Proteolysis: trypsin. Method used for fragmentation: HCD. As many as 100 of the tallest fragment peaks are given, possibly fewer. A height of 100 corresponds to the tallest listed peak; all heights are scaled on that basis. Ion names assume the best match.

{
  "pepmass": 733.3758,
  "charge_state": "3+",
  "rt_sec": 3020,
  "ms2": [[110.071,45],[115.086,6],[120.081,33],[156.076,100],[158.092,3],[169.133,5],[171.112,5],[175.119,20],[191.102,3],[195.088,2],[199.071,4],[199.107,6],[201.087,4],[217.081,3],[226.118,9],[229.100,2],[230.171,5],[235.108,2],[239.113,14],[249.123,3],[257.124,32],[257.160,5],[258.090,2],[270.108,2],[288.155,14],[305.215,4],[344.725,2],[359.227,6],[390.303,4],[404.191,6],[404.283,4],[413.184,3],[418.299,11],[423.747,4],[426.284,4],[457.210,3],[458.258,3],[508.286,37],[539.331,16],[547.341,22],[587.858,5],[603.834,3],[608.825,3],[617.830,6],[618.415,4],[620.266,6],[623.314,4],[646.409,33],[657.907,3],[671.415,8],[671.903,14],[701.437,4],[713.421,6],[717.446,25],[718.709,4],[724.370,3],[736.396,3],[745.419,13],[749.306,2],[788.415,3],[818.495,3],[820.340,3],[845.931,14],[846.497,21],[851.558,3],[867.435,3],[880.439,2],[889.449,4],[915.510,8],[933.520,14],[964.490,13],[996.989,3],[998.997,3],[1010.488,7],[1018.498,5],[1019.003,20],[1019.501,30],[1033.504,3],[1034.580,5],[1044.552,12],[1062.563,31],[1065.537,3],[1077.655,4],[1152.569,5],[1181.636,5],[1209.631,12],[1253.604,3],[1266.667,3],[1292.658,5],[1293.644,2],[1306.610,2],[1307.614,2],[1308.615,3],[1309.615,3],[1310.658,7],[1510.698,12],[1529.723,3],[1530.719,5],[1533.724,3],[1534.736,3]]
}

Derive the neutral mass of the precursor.
2197.106 Da, calculated as (m/z − 1.00728) × 3.

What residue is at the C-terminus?
Arginine, symbol R.

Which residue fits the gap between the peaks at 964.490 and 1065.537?
The two peaks differ by 101.047; this matches threonine (T), residue mass 101.048.

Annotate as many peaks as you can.
175.119: y1+, 508.286: y4+, 623.314: y5+, 736.396: y6+, 867.435: y7+, 964.490: y8+, 1065.537: y9+, 1152.569: y10+, 1510.698: y13+, 404.283: b1+, 344.725: b3++, 617.830: b8++, 788.415: b11++, 845.931: b12++, 889.449: b13++, 158.092: y1-NH3+, 257.160: y2-NH3+, 671.415: b3-NH3+, 608.825: b8-H2O++, 880.439: b13-H2O++, 457.210: int PMID, 120.081: Imm-F, 305.215: cleaved tag

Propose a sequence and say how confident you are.
[+304.2071]-VQRPC[+57.0215]TSTPMIDSFVR
Confidence: 0.90

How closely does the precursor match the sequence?
Compared with the calculated m/z (733.3842), the error amounts to -11.5 ppm.

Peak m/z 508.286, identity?
m/z 508.286 is due to y4+, that is, the last 4 residues (SFVR), charge 1+.

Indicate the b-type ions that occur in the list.
b1, b3, b8, b11, b12 and b13.

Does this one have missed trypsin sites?
Zero.